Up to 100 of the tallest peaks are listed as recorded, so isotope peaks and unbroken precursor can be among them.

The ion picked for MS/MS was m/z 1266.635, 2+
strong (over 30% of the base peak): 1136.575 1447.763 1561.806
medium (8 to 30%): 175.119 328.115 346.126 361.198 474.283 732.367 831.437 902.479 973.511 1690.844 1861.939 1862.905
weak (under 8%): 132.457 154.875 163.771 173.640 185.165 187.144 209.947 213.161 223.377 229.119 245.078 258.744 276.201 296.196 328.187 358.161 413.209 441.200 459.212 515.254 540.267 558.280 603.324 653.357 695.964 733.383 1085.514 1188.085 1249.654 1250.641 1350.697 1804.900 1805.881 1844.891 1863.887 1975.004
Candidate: VLDETLGNENPTLYAAVEELWR
Confidence: 99%
Calculated monoisotopic mass: 2531.2544 Da
Intensity explained: 83%
Protein: TPR repeat-containing protein YsoA (ysoA, P94569)
Protein positions: 246-267
Protein's organism: Bacillus subtilis
Neutral mass: 2531.255 Da
Order not shown by the fragments: V1-L2, E4-T5, L6-G7
Explained peaks: 175.119 y1 | 361.198 y2 | 474.283 y3 | 603.324 y4 | 732.367 y5 | 831.437 y6 | 902.479 y7 | 973.511 y8 | 1136.575 y9 | 1249.654 y10 | 1350.697 y11 | 1447.763 y12 | 1561.806 y13 | 1690.844 y14 | 1804.900 y15 | 1975.004 y17 | 213.161 b2 | 328.187 b3 | 558.280 b5 | 1085.514 b10 | 1844.891 y16-NH3 | 540.267 b5-H2O | 653.357 b6-H2O | 185.165 a2 | 229.119 int LD | 245.078 int DE | 328.115 int DET-H2O | 346.126 int DET | 358.161 int LDE | 459.212 int LDET

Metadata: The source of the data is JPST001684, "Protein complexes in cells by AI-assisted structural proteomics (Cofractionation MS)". The specimen is from Bacillus subtilis subsp. subtilis str. 168. The sample: strain: 168. Digestion of the proteins employed trypsin. Spectrometer: Q Exactive.